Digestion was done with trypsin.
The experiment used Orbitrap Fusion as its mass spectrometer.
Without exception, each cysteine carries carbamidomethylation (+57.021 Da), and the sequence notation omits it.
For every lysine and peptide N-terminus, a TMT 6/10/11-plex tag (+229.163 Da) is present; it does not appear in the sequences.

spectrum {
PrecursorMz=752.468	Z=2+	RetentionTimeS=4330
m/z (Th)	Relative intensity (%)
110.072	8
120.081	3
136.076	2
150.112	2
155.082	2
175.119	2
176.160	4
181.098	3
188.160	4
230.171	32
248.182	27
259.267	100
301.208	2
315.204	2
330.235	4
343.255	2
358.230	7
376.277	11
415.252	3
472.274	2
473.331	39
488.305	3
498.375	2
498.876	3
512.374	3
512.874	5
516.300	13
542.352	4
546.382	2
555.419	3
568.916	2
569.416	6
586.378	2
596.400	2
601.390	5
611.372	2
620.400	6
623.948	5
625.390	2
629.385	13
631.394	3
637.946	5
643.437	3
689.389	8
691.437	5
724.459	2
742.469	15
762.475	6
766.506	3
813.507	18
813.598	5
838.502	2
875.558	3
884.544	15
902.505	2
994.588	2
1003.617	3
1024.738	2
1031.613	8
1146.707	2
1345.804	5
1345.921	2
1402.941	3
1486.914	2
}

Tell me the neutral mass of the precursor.
1502.921 Da. Working: subtract the proton mass 1.00728 from the m/z, then multiply by 2.

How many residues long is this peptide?
It has 10 residues.

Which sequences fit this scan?
QGTILAAFPK
ID confidence: secure
Not ruled out: none in contention

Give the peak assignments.
F immonium at 120.081 | cleaved tag at 230.171 | a1 at 330.235 | b1 at 358.230 | y1 at 376.277 | b2 at 415.252 | y2 at 473.331 | a3 at 488.305 | b3 at 516.300 | a4 at 601.390 | b4-H2O at 611.372 | y3 at 620.400 | b4 at 629.385 | y4 at 691.437 | b5-H2O at 724.459 | b5 at 742.469 | y5 at 762.475 | b6 at 813.507 | y6 at 875.558 | b7 at 884.544 | a8 at 1003.617 | b8 at 1031.613 | y9 at 1146.707

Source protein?
Large ribosomal subunit protein uL24 (rplX, P0CI78), residues 20 to 29.

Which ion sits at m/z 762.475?
The signal at m/z 762.475 corresponds to y5, namely the last 5 residues (AAFPK), charge 1+.

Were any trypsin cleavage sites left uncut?
The peptide contains none.